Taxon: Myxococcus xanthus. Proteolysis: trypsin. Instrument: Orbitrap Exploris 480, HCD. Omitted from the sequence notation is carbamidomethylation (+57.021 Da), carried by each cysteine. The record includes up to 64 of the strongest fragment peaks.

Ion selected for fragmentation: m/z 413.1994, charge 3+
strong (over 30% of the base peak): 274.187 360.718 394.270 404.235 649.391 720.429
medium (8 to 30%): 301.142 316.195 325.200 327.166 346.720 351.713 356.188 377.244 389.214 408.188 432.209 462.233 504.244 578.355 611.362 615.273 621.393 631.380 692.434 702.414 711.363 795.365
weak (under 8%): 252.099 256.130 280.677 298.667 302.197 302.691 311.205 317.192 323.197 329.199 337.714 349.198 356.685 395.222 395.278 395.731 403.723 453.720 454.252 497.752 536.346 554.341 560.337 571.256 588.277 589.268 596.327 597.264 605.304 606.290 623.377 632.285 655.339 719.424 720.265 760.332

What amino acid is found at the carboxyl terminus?
R, arginine.

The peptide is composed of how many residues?
Residues: 10.

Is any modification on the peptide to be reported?
Negative.

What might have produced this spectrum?
1. ENAKYQDDVR: 99%

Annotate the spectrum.
- y2, 274.19
- y4, 504.24
- y5-NH3, 615.27
- y3, 389.21
- y6, 795.37
- y7²⁺, 462.23
- y8²⁺, 497.75
- b5-NH3, 589.27
- b5-H2O, 588.28
- b5, 606.29
- y7-NH3²⁺, 453.72

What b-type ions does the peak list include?
b5.

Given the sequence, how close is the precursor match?
The expected m/z is 413.1984, making the error +2.3 ppm.

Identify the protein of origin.
PspA/IM30 family protein (BHS09_28545, A0AAE6KUN0), residues 58 to 67 (not unique: other genes encoding it, 1).

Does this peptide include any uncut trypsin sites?
1 missed, following K4.